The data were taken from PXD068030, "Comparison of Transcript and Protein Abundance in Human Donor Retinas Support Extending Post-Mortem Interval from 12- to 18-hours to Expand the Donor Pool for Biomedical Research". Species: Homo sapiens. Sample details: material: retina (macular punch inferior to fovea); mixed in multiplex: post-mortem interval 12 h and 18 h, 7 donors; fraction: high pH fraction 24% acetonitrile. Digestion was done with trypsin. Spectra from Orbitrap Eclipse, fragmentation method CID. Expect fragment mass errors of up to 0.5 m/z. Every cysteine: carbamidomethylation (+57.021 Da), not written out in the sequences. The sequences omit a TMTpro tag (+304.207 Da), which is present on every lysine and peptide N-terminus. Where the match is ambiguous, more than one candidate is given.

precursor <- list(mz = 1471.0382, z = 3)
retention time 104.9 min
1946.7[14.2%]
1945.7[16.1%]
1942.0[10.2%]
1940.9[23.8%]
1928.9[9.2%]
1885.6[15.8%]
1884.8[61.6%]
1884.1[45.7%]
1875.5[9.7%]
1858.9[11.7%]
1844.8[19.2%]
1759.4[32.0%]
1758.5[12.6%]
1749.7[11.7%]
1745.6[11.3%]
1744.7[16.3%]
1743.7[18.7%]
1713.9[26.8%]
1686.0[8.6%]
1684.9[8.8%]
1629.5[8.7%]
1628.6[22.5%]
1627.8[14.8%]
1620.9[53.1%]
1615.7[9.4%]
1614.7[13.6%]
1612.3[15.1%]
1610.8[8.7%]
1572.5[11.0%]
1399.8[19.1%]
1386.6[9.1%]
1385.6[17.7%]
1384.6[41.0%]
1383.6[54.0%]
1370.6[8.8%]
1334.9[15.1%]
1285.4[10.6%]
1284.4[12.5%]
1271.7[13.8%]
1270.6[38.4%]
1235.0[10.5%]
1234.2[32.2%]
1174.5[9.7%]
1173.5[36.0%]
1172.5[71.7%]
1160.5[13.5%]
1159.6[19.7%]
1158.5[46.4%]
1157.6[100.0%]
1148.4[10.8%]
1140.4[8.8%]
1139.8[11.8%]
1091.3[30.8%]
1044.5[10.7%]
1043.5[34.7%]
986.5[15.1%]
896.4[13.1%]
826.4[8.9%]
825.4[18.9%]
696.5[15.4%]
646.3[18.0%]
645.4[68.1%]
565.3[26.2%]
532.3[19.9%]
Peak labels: 565.3 is y2, 696.5 is y3, 825.4 is y4, 896.4 is y5, 1157.6 is y7, 1270.6 is y8, 1383.6 is y9, 1091.3 is y16^2, 1284.4 is y20^2, 1334.9 is y21^2, 1884.1 is y31^2, 532.3 is b2, 645.4 is b3, 986.5 is b6, 1172.5 is b8, 1370.6 is b10, 1614.7 is b12, 1743.7 is b13, 1844.8 is b14, 1627.8 is b27^2, 1758.5 is b29^2, 1140.4 is y7-NH3, 1928.9 is b15-NH3, 1043.5 is y6 or b7, 1684.9 is y27^2 or b28^2, 646.3 is b3 M+1, 826.4 is y4 M+1, 1158.5 is y7 M+1, 1173.5 is b8 M+1, 1271.7 is y8 M+1, 1384.6 is y9 M+1, 1615.7 is b12 M+1, 1744.7 is b13 M+1
ID: NILPDEGEPTDEETTGDISDSM(ox)DFVLLNFAEMNK
Estimated probability: 99%
Elemental formula: C177[13C]14H298N40[15N]4O70S2 | Precursor mass error: +0.5 ppm | Explained intensity: 62% | Bonds covered: 16 of 33 | Taxon: Homo sapiens | Measured neutral mass: 4410.093 Da | Residues the ladder does not order: N1-I2, P4-E6, G7-E8, P9-T10, D11-E12, T15-I18, S19-V25, N28-F29, N33-K34